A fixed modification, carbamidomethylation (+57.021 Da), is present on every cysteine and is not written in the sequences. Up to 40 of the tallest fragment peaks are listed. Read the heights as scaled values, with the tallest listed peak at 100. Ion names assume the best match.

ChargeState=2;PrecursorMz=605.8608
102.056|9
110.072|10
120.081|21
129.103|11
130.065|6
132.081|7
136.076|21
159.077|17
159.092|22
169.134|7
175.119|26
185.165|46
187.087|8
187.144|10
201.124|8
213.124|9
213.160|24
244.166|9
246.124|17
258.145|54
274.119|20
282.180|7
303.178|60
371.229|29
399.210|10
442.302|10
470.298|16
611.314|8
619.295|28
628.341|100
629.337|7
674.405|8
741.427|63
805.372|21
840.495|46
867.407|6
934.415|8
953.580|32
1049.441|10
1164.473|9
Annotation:
  175.119 y1 +R
  303.178 y2 +Q
  628.341 y5 +PLD
  741.427 y6 +I
  840.495 y7 +V
  953.580 y8 +L
  159.077 b2 +TG
  258.145 b3 +V
  371.229 b4 +L
  470.298 b5 +V
  611.314 y5-NH3
  442.302 a5
  185.165 int(VL-CO)
  213.160 int(VL)
Leading candidate: TGVLVIPLDQR
Est. probability: 0.99
Formula: C54H95N15O16
Calculated mass: 1209.7081 Da
Explained intensity: 63%
Cleavages seen: 7 of 10
From protein: Sodium stibogluconate resistance protein (Tb07.27E10.660, Q57ZF5)
Protein positions: 108-118
Precursor neutral mass: 1209.707 Da
Termini: one end was not made by the enzyme

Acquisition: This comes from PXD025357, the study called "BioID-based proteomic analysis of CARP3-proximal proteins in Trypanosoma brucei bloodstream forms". Sample origin: Trypanosoma brucei. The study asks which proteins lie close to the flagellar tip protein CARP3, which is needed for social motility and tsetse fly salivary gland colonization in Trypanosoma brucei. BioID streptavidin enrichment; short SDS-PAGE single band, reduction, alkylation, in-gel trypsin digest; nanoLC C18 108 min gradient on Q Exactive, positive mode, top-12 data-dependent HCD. Sample details: material: cells; time: bloodstream form. Proteolysis: trypsin. Spectrometer: Q Exactive. The peak lists were processed by MaxQuant, which moves fragments of known charge to their 1+ m/z.